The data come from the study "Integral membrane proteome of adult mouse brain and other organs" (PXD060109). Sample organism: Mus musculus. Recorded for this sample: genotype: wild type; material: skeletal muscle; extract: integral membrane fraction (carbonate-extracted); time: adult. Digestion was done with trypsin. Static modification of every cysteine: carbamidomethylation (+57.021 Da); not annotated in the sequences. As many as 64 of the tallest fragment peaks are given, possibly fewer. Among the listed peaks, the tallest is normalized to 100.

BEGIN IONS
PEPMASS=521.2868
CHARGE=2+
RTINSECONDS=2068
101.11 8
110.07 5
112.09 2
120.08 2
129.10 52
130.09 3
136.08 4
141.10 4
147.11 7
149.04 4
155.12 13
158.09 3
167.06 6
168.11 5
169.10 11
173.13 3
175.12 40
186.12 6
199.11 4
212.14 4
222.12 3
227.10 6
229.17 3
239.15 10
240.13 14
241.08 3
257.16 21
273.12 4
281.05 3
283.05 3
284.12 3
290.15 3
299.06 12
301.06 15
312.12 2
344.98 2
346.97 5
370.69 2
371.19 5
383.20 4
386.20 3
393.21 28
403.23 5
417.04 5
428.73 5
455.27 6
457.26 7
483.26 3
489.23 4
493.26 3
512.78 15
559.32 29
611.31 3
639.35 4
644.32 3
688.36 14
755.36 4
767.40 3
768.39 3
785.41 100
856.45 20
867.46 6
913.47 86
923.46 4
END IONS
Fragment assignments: 101.11 [a1]; 112.09 [imm. R-17]; 158.09 [y1-17]; 168.11 [b2-18]; 169.10 [b2-17]; 175.12 [y1]; 186.12 [b2]; 199.11 [internal PE-28]; 227.10 [internal PE]; 229.17 [a3]; 239.15 [b3-18]; 240.13 [b3-17]; 257.16 [b3]; 273.12 [y2-17]; 284.12 [internal PEG]; 290.15 [y2]; 383.20 [internal PEGV]; 386.20 [y3-17]; 393.21 [y7^2]; 403.23 [y3]; 428.73 [y8^2]; 483.26 [b5]; 512.78 [precursor-17^2]; 559.32 [y5]; 639.35 [b7]; 688.36 [y6]; 767.40 [y7-18]; 768.39 [y7-17]; 785.41 [y7]; 856.45 [y8]; 867.46 [b9]; 913.47 [y9]
ID: KGAPEGVIDR (very strong)
Calculated mass: 1040.5615 Da | Precursor mass error: -2.3 ppm | Backbone bonds with an ion: 8 of 9 | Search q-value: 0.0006 | Stretches of unproven order: G6-V7